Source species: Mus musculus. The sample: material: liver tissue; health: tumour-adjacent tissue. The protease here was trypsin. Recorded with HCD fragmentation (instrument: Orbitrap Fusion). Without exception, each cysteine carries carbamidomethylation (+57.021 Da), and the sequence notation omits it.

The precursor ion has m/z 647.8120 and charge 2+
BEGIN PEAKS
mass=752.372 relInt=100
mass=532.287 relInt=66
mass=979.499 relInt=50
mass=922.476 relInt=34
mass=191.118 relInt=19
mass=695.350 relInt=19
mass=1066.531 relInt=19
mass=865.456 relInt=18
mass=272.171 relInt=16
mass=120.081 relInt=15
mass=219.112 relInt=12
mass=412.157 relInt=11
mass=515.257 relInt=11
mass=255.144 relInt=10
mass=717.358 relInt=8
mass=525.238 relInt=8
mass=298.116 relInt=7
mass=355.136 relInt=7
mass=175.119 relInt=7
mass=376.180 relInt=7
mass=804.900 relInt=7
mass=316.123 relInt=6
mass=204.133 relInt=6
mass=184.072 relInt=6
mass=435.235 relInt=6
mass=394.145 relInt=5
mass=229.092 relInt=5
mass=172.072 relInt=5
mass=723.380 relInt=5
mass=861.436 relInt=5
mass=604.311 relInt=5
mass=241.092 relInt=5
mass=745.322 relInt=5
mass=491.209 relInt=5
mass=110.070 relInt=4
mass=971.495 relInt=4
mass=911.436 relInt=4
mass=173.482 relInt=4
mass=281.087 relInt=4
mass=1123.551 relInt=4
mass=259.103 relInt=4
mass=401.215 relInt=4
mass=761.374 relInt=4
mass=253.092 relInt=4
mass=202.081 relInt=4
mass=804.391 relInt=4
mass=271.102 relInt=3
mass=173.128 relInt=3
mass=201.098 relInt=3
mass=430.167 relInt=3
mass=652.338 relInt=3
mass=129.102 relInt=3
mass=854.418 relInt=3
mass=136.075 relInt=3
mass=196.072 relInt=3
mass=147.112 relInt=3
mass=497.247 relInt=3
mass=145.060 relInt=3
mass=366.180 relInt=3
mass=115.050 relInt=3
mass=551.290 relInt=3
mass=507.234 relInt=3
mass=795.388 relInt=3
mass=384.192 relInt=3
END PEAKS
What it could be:
#1 GGGGSGGIGYPYPR - confident
Mods: none
Monoisotopic mass: 1293.6102 Da
Share of listed intensity explained: 71%
Bond coverage: 12 of 13
Protein: Heterogeneous nuclear ribonucleoprotein U (Hnrnpu, Q8VEK3)
Organism: Mus musculus
Measured neutral mass: 1293.609 Da
Termini: one end was not made by the enzyme
Stretches of unproven order: none
Peak labels:
m/z 752.372: y(6)
m/z 532.287: y(4)
m/z 979.499: y(9)
m/z 922.476: y(8)
m/z 695.350: y(5)
m/z 1066.531: y(10)
m/z 865.456: y(7)
m/z 272.171: y(2)
m/z 412.157: b(7)-H2O
m/z 515.257: y(4)-NH3
m/z 255.144: y(2)-NH3
m/z 525.238: b(8)-H2O
m/z 298.116: b(5)-H2O
m/z 355.136: b(6)-H2O
m/z 175.119: y(1)
m/z 316.123: b(5)
m/z 184.072: int GGS-H2O
m/z 435.235: y(3)
m/z 229.092: b(4)
m/z 172.072: b(3)
m/z 745.322: b(10)-H2O
m/z 1123.551: y(11)
m/z 259.103: int GGGS
m/z 202.081: int GGS
m/z 201.098: a(4)
m/z 430.167: b(7)
m/z 136.075: imm Y
m/z 145.060: int GS
m/z 115.050: b(2)